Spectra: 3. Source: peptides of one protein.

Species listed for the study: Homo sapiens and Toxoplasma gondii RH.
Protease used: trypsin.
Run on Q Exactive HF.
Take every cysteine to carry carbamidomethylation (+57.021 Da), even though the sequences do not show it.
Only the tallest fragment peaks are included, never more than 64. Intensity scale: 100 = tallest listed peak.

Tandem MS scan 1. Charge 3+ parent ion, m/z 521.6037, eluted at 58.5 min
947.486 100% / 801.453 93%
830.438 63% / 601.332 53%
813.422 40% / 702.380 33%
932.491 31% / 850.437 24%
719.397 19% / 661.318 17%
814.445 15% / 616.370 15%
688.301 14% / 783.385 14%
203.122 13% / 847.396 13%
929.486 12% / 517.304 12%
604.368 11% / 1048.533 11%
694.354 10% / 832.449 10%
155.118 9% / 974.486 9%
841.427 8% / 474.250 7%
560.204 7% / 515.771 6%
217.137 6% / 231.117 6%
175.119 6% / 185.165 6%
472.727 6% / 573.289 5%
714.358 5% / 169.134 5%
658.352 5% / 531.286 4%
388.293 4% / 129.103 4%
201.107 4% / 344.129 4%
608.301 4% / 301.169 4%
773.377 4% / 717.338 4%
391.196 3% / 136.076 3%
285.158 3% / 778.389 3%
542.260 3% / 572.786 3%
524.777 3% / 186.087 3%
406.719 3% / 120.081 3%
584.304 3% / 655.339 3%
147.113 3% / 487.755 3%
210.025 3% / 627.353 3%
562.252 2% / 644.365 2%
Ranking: {"VMVANTPMDTDKIK": 0.99}
Identified fragments: 147.11 y1, 388.29 y3, 604.37 y5, 719.40 y6, 850.44 y7, 947.49 y8, 474.25 y8²⁺, 1048.53 y9, 524.78 y9²⁺, 231.12 b2, 129.10 y1-H2O, 929.49 y8-H2O, 515.77 y9-H2O²⁺, 572.79 y10-H2O²⁺, 608.30 y11-H2O²⁺, 203.12 a2, 285.16 VAN internal, 344.13 PMD internal, 560.20 PMDTD internal, 688.30 PMDTDK internal

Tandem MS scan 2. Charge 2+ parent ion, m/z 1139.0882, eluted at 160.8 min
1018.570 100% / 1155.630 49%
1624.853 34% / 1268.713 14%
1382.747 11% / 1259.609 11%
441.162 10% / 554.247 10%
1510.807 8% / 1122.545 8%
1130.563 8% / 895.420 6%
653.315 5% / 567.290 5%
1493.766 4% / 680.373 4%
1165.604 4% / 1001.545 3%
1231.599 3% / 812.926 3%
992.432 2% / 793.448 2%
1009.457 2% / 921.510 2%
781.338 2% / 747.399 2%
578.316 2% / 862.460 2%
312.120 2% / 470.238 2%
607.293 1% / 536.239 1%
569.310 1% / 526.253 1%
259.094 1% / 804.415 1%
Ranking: {"(pyro)-QAEELVNQNIHPQIITAGYR": 0.99}
Identified fragments: 567.29 y5, 680.37 y6, 793.45 y7, 921.51 y8, 1018.57 y9, 1155.63 y10, 578.32 y10²⁺, 1268.71 y11, 1382.75 y12, 1510.81 y13, 1624.85 y14, 812.93 y14²⁺, 862.46 y15²⁺, 312.12 b3, 441.16 b4, 554.25 b5, 653.32 b6, 895.42 b8, 1009.46 b9, 1122.55 b10, 1259.61 b11, 1001.55 y9-NH3, 569.31 y10-H2O²⁺, 1493.77 y13-NH3, 747.40 y13-NH3²⁺, 804.42 y14-NH3²⁺, 536.24 b5-H2O, 992.43 b9-NH3, 526.25 a5, 1231.60 a11, 1130.56 precursor-NH3²⁺, 259.09 EE internal, 470.24 NQNI internal

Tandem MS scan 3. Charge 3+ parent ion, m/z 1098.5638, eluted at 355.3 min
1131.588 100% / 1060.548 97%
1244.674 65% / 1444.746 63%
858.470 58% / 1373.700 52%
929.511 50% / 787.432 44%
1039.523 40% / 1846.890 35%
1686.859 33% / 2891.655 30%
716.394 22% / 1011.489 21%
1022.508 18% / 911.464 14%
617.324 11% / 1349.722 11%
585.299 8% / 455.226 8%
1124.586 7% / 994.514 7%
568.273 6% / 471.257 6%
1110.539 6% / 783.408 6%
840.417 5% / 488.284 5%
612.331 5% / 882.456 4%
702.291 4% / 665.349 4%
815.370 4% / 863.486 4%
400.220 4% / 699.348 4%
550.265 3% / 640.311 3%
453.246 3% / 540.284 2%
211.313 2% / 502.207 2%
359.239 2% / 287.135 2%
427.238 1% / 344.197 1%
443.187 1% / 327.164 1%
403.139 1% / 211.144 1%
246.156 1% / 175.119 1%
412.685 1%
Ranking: {"ASQLANPTGAQPLVVCGGGAAELAMAAAVEELAR": 0.99}
Identified fragments: 175.12 y1, 246.16 y2, 359.24 y3, 488.28 y4, 617.32 y5, 716.39 y6, 787.43 y7, 858.47 y8, 929.51 y9, 1060.55 y10, 1131.59 y11, 1244.67 y12, 1373.70 y13, 1444.75 y14, 1686.86 y18, 1846.89 y19, 287.14 b3, 400.22 b4, 471.26 b5, 585.30 b6, 783.41 b8, 840.42 b9, 911.46 b10, 1039.52 b11, 453.25 b5-H2O, 568.27 b6-NH3, 1022.51 b11-NH3, 211.14 PL internal, 455.23 PTGAQ internal

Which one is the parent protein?
CCT-beta (BN1205_103530, A0A125YLE5, Toxoplasma gondii).

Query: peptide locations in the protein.
QAEELVNQNIHPQIITAGYR (116-135), VMVANTPMDTDKIK (240-253), ASQLANPTGAQPLVVCGGGAAELAMAAAVEELAR (430-463).

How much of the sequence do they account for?
68 of the 568 residues, or 12%.